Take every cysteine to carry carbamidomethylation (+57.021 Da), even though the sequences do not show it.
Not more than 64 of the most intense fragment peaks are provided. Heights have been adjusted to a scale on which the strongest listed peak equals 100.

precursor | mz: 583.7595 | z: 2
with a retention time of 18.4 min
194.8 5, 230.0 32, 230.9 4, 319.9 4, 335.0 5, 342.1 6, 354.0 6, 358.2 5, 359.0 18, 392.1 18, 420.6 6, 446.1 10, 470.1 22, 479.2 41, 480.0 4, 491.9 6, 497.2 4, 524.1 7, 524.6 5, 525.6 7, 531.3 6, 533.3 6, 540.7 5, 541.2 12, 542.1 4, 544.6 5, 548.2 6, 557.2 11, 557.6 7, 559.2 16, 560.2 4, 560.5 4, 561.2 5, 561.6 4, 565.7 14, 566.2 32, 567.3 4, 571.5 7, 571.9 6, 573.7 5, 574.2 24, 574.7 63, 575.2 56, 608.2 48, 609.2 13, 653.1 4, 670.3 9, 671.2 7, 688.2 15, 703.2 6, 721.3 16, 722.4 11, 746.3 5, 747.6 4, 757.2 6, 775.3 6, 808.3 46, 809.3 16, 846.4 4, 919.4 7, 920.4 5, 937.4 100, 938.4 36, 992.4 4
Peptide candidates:
1) TQESLESGCR | secure, 99%
Modifications: only the fixed ones | Molecular formula: C44H75N15O20S | Monoisotopic mass: 1165.5034 Da | Explained intensity: 63% | Bond coverage: 9 of 9 | Precursor neutral mass: 1165.504 Da | Residues the ladder does not order: none
Annotated peaks:
b2	230.0
y2	335.0
b3-NH3	342.1
b3	359.0
y3	392.1
b4	446.1
y4	479.2
y4 13C	480.0
y9^2+	533.3
b5-H2O	541.2
b5	559.2
b5 13C	560.2
p-H2O^2+	574.7
y5	608.2
y5 13C	609.2
b6-H2O	670.3
b6	688.2
y6-H2O	703.2
y6	721.3
b7-H2O	757.2
b7	775.3
y7	808.3
y7 13C	809.3
y8-H2O	919.4
y8	937.4
y8 13C	938.4
b9	992.4

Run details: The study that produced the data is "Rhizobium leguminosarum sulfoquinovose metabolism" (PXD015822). The material is from Rhizobium cf. leguminosarum. Enzymatic digestion was performed using trypsin. Tandem mass spectra were obtained on LTQ Orbitrap Elite by means of CID fragmentation. Fragments were measured at unit resolution, so match them within 0.5 m/z.